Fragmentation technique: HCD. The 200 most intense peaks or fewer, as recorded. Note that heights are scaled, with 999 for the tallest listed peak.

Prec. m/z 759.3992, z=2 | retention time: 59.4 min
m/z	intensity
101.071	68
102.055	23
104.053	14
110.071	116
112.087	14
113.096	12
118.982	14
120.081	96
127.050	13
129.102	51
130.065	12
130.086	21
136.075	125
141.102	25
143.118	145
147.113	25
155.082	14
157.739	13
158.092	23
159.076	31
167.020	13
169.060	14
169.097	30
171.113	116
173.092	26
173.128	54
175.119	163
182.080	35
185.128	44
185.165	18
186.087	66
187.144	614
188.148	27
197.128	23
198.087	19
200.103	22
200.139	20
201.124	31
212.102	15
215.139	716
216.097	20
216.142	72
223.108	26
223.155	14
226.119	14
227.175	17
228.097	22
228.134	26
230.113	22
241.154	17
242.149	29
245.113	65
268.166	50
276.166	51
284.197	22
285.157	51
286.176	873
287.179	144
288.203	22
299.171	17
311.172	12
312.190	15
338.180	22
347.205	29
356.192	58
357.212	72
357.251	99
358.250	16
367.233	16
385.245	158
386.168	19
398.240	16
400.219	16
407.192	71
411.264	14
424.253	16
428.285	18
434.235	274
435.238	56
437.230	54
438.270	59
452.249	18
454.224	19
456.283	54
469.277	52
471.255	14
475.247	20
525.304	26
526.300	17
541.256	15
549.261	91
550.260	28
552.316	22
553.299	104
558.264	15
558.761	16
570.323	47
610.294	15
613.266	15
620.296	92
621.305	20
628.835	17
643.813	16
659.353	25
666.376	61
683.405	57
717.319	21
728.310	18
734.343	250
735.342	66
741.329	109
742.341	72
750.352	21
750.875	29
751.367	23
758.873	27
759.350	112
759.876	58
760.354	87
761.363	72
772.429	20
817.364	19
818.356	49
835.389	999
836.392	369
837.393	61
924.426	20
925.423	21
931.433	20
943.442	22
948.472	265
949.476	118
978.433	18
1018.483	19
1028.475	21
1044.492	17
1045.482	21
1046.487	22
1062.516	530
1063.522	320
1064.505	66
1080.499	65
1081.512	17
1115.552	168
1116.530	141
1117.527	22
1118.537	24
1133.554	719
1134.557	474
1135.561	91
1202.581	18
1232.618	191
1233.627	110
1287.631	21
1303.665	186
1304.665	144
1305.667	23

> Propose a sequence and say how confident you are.
TLAVANITNADSATR
Estimated confidence: confident, 99%
Alternatives: none close

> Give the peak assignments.
835.389 y8, 286.176 b3, 1133.554 y11, 215.139 b2, 187.144 a2, 1062.516 y10, 1134.557 y11 M+1, 836.392 y8 M+1, 1063.522 y10 M+1, 434.235 y4, 948.472 y9, 734.343 y7, 1232.618 y12, 1303.665 y13, 1115.552 y11-H2O, 175.119 y1, 385.245 b4, 143.118 int AV-CO, 287.179 b3 M+1, 1304.665 y13 M+1, 1116.530 y11-NH3, 949.476 y9 M+1, 171.113 int AV, 1233.627 y12 M+1, 553.299 b6-NH3, 357.251 a4, 620.296 y6, 549.261 y5, 1135.561 y11 M+2, 216.142 b2 M+1, 186.087 int AN, 735.342 y7 M+1, 666.376 b7-NH3, 837.393 y8 M+2, 438.270 b5-H2O, 356.192 int AVAN, 683.405 b7, 435.238 y4 M+1, 456.283 b5, 276.166 y2, 285.157 int VAN, 268.166 b3-H2O, 818.356 y8-NH3, 570.323 b6, 185.128 int LA, 159.076 int SA, 242.149 int AVA, 347.205 y3, 550.260 y5 M+1, 188.148 a2 M+1, 228.134 int NI, 173.092 int AT, 1118.537 y11-NH3 M+2, 1305.667 y13 M+2, 197.128 b2-H2O, 158.092 y1-NH3, 1046.487 y10-NH3 M+1, 284.197 int LAV, 1117.527 y11-NH3 M+1, 552.316 b6-H2O, 717.319 y7-NH3, 1045.482 y10-NH3, 216.097 int TN, 621.305 y6 M+1, 200.139 int NI-CO, 198.087 int TN-H2O, 428.285 a5, 299.171 int ANI, 398.240 int VANI, 358.250 a4 M+1, 558.761 y11-NH3^2, 400.219 int ANIT, 367.233 b4-H2O, 643.813 y13-NH3^2, 155.082 int AT-H2O, 112.087 immonium R-NH3

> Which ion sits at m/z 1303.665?
m/z: 1303.665 | Ion: y13 | Description: the last 13 residues (AVANITNADSATR), charge 1+